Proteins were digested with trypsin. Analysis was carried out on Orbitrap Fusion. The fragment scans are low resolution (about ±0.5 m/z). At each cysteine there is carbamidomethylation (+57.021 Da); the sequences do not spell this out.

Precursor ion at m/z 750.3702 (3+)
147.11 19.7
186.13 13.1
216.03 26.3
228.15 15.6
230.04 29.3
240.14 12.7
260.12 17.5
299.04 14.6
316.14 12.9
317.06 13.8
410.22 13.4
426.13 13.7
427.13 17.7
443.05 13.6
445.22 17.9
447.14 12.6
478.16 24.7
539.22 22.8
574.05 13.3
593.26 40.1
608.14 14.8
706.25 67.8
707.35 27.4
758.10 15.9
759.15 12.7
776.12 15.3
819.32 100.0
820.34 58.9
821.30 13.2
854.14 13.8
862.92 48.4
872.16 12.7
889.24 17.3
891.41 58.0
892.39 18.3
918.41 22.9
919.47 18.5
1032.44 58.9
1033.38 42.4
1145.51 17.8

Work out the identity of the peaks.
147.11 y1 | 230.04 b2 | 260.12 y2 | 299.04 b3-H2O | 317.06 b3 | 410.22 y7²⁺ | 427.13 b4-H2O | 445.22 b8²⁺ or b4 | 478.16 y4 | 574.05 b5 | 593.26 y5 | 706.25 y6 | 707.35 y6+i | 758.10 b7-H2O | 776.12 b7 | 819.32 y7 | 820.34 y7+i | 872.16 b8-NH3 | 889.24 b8 | 918.41 y8 | 1032.44 y9 | 1033.38 y9+i | 1145.51 y10

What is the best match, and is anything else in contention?
DNSQEDSLSQINVLIDSMIK
Chance of being right: 99%
Alternative assignments: n/a